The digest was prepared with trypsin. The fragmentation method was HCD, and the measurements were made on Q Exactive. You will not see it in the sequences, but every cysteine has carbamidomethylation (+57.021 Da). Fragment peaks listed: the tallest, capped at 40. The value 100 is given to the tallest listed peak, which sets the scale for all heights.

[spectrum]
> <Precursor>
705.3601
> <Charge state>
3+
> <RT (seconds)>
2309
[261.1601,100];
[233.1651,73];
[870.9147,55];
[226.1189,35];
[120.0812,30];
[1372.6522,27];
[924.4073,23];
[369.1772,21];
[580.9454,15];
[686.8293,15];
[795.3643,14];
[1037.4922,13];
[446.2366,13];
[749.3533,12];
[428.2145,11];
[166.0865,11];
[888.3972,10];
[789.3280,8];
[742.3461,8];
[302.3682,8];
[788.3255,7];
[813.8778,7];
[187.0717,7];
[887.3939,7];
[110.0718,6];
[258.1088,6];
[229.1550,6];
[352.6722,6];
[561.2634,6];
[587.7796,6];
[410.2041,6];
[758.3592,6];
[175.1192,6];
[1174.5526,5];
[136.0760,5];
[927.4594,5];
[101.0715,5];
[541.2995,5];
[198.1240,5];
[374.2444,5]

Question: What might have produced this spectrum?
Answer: LFIPQE[+14.0157]PTHIESFDEAAR
Estimated probability: 90%
Competing matches: none

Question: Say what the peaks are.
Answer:
- 101.0715: Imm-Q
- 110.0718: Imm-H
- 120.0812: Imm-F
- 175.1192: y1
- 198.1240: internal-PQ-28
- 226.1189: internal-PQ
- 233.1651: a2
- 261.1601: b2
- 369.1772: internal-PQE[+14.0157]
- 374.2444: b3
- 446.2366: y4
- 561.2634: y5
- 580.9454: y15^3+
- 587.7796: y10^2+
- 686.8293: y12^2+
- 749.3533: y13-18^2+
- 758.3592: y13^2+
- 795.3643: y7
- 813.8778: y14-17^2+
- 870.9147: y15^2+
- 924.4073: y8
- 927.4594: y16^2+
- 1037.4922: y9
- 1174.5526: y10
- 1372.6522: y12